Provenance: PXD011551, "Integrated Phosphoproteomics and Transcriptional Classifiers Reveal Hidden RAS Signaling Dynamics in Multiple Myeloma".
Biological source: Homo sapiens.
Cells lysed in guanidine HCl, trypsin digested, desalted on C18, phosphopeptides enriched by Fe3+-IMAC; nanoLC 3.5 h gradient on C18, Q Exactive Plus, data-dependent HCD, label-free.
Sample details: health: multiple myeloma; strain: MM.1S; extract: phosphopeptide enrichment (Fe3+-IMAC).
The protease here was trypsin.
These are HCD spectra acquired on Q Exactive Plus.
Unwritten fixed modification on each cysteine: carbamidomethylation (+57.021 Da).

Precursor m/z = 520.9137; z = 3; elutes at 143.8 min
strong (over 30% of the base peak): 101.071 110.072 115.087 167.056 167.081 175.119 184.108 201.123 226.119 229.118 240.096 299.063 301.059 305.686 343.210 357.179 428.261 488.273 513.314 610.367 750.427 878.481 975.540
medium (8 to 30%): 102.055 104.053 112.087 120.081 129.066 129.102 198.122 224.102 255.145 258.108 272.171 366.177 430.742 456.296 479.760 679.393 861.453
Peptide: VEQMPQAS(ph)PGLAPR
Reliability: 99%
Elemental formula: C63H106N19O23PS; Error: +1.6 ppm; Intensity explained: 66%; Protein match: MICAL-like protein 1 (MICALL1, Q8N3F8); Residues: 571-584; Species: Homo sapiens; Precursor neutral mass: 1559.719 Da; Stretches of unproven order: V1-E2, M4-S8
Assignments:
101.071,immonium Q
102.055,immonium E
104.053,immonium M
112.087,immonium R-NH3
175.119,y1
198.122,PQ-CO internal
201.123,a2
226.119,PQ internal
229.118,b2
240.096,EQ-H2O internal
255.145,y2-NH3
258.108,EQ internal
272.171,y2
305.686,y6^2
343.210,y3
357.179,b3
456.296,y4
488.273,y10-H3PO4^2
513.314,y5
610.367,y6
679.393,y7-H3PO4
750.427,y8-H3PO4
878.481,y9-H3PO4
975.540,y10-H3PO4